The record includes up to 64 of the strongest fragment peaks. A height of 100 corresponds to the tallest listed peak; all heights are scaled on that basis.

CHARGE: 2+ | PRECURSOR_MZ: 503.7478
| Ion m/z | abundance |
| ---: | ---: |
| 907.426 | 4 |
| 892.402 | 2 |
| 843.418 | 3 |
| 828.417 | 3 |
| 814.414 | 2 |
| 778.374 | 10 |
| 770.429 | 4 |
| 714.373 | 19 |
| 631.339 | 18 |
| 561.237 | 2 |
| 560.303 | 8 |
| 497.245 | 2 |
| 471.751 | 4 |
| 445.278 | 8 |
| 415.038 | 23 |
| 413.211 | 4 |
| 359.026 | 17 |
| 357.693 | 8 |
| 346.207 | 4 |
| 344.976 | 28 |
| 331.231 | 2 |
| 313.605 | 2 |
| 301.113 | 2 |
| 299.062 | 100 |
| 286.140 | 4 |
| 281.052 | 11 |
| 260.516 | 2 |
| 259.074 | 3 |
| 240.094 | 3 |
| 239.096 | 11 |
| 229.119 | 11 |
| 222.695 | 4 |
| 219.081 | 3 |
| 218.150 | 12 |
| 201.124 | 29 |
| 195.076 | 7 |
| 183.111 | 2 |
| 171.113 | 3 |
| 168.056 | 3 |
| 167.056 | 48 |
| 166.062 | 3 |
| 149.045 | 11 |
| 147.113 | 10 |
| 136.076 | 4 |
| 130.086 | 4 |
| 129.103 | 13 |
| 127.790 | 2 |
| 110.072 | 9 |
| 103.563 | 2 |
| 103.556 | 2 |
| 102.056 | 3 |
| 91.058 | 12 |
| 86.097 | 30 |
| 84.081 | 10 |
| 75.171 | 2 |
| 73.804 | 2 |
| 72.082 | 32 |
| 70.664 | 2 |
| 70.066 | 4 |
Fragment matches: {"y1 +K": 147.113, "y2 +A": 218.150, "y3 +L": 331.231, "y4 +N": 445.278, "y5 +D": 560.303, "y6 +A": 631.339, "y7 +M(+15.99)": 778.374, "y8 +E": 907.426, "b2 +VE": 229.119, "y1-H2O": 129.103, "y1-NH3": 130.086, "y8-CH4SO": 843.418, "a2": 201.124, "precursor-CH4SO(2+)": 471.751, "int. ADN": 301.113, "Imm-V": 72.082, "Imm-K-NH3": 84.081, "Imm-L/I": 86.097, "Imm-E": 102.056}
ID: VEM(+15.99)ADNLAK (confidence 0.99)
Modified residues: oxidation on M3
Monoisotopic mass: 1005.4801 Da
Precursor mass error: +0.9 ppm
Cleavages seen: 8 of 8
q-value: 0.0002
Protein: Mitochondrial outer membrane protein porin (SMACR_05582, A0A8S8ZFN7)
Protein positions: 84-92
Protein's organism: Sordaria macrospora
Precursor neutral mass: 1005.481 Da

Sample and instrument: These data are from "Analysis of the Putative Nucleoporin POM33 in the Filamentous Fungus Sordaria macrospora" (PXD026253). Source species: Sordaria macrospora. The protein sample was treated with trypsin for digestion. Recorded on Q Exactive HF. Charge deconvolution was applied to those fragments whose charge was readable.